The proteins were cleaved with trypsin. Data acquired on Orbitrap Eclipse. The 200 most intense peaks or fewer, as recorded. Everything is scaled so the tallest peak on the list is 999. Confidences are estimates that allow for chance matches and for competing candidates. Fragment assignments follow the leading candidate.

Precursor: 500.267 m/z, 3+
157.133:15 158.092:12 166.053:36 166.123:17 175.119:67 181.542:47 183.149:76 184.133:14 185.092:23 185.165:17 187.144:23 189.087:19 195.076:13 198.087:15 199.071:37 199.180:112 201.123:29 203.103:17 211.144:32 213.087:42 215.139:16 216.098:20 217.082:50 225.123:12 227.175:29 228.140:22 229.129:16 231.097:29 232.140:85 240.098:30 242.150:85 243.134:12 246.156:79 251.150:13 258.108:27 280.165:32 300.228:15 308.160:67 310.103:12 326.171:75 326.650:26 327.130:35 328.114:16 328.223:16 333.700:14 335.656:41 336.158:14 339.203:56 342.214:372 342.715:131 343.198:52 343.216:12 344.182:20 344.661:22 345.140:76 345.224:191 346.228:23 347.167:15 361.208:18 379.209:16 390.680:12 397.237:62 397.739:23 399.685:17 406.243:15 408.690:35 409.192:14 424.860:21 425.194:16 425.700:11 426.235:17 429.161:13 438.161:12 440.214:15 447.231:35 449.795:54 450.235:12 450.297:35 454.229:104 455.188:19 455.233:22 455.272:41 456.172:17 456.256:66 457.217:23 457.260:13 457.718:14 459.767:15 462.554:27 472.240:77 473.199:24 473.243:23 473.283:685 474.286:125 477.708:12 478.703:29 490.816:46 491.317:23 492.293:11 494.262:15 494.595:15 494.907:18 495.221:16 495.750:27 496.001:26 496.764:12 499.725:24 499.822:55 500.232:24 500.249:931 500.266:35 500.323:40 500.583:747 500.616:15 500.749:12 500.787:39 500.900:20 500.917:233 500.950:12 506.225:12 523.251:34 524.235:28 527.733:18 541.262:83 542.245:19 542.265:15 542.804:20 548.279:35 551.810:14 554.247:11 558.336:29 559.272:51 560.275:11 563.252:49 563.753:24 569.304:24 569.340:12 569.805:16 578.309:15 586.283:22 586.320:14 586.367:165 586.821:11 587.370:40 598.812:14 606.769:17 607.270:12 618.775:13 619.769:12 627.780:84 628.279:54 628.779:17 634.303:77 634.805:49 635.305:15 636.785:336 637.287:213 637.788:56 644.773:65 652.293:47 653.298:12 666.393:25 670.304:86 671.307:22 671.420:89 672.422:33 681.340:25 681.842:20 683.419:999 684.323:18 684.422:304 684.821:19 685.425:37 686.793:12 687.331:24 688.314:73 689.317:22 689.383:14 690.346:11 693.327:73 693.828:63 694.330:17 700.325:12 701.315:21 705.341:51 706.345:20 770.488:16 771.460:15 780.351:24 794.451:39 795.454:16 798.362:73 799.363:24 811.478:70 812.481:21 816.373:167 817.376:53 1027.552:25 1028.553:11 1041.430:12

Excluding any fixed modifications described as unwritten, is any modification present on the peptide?
Yep: deamidation on Q1.

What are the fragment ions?
m/z 158.092: y1-17
m/z 175.119: y1
m/z 183.149: internal PL-28
m/z 187.144: internal TL-28
m/z 189.087: internal SE-28
m/z 198.087: internal QS-18
m/z 199.071: internal SE-18
m/z 203.103: a2
m/z 211.144: internal PL
m/z 213.087: b2-18
m/z 215.139: internal TL
m/z 216.098: internal QS
m/z 217.082: internal SE
m/z 229.129: y2-17
m/z 231.097: b2
m/z 240.098: internal EQ-18
m/z 242.150: internal LQ
m/z 246.156: y2
m/z 258.108: internal EQ
m/z 326.171: b3-18
m/z 327.130: internal QSE-18
m/z 333.700: y6-17^2+
m/z 339.203: internal QPL
m/z 342.214: y6^2+
m/z 342.715: y6^2+ isotope
m/z 343.198: internal TLQ
m/z 343.216: y6^2+ 2nd isotope
m/z 344.182: b3
m/z 345.140: internal QSE
m/z 345.224: y3
m/z 346.228: y3 isotope
m/z 406.243: y7^2+
m/z 454.229: b4-18
m/z 455.233: b4-18 isotope
m/z 455.272: y4-18
m/z 456.256: y4-17
m/z 457.260: y4-17 isotope
m/z 472.240: b4
m/z 473.199: internal QSEQ
m/z 473.243: b4 isotope
m/z 473.283: y4
m/z 474.286: y4 isotope
m/z 494.262: precursor-18^3+
m/z 494.595: precursor-18^3+ isotope
m/z 500.266: precursor^3+
m/z 541.262: b5-18
m/z 542.245: b5-17
m/z 542.265: b5-18 isotope
m/z 559.272: b5
m/z 560.275: b5 isotope
m/z 569.304: y10-18^2+
m/z 569.340: y5-17
m/z 569.805: y10-18^2+ isotope
m/z 578.309: y10^2+
m/z 586.367: y5
m/z 587.370: y5 isotope
m/z 666.393: y6-17
m/z 670.304: b6-18
m/z 671.307: b6-18 isotope
m/z 683.419: y6
m/z 684.422: y6 isotope
m/z 685.425: y6 2nd isotope
m/z 688.314: b6
m/z 689.317: b6 isotope
m/z 794.451: y7-17
m/z 795.454: y7-17 isotope
m/z 798.362: b7-18
m/z 799.363: b7-18 isotope
m/z 811.478: y7
m/z 812.481: y7 isotope
m/z 816.373: b7
m/z 817.376: b7 isotope
m/z 1027.552: y9
m/z 1028.553: y9 isotope

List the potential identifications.
Q[Deamidated]TLQSEQPLQVAR
Confidence: 0.90
Close rivals: QTLQ[Deamidated]SEQPLQVAR - 0.05
Positional isomers that this scan does not fully resolve.

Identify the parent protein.
26S proteasome regulatory subunit 7 (PSMC2, P35998), residues 85 to 97.

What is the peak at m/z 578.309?
The signal at m/z 578.309 corresponds to y10^2+, namely the last 10 residues (QSEQPLQVAR), charge 2+.

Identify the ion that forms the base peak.
Ion y6 is the peak at m/z 683.419: the last 6 residues (PLQVAR), charge 1+.